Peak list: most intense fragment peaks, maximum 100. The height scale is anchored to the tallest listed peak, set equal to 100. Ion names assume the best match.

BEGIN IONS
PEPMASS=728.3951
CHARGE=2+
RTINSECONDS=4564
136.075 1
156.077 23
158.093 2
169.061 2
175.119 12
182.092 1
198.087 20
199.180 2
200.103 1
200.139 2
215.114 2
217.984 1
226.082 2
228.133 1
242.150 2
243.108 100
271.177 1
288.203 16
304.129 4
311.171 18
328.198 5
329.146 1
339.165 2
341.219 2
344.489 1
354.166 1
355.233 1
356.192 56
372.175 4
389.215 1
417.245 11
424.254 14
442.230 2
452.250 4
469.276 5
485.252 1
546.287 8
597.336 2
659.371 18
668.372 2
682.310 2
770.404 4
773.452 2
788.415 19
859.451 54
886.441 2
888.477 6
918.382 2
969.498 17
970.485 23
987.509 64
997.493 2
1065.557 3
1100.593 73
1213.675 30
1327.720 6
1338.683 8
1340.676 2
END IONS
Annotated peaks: y1 +R = 175.119, y2 +L = 288.203, y3 +E = 417.245, y4 +E = 546.287, y5 +I = 659.371, y6 +E = 788.415, y7 +A = 859.451, y8 +Q = 987.509, y9 +L = 1100.593, y10 +L = 1213.675, y11 +N = 1327.720, b2 +[Carbamidomethyl]-AN = 243.108, b3 +L = 356.192, b4 +L = 469.276, b5 +Q = 597.336, b6 +A = 668.372, y1-17 = 158.093, y2-17 = 271.177, y6-18 = 770.404, y8-18 = 969.498, y8-17 = 970.485, y8-18(2+) = 485.252, b2-17 = 226.082, b3-17 = 339.165, b4-17 = 452.250, a2 = 215.114, a3 = 328.198, QA internal = 200.103, NL-28 internal = 200.139, NL internal = 228.133, LQ internal = 242.150, QAE internal = 329.146, NLL internal = 341.219, EIE-18 internal = 354.166, LLQ internal = 355.233, EIE internal = 372.175, LQAE internal = 442.230
Ranked matches: {"[Carbamidomethyl]-ANLLQAEIEELR": "moderate"}

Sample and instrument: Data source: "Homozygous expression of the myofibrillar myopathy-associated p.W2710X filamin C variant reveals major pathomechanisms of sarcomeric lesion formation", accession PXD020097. This one is from Mus musculus. Conditions of this sample: material: soleus muscle fiber sarcoplasm, laser-microdissected; extract: tryptic digest. The digestion used trypsin. The measurements were made on Q Exactive.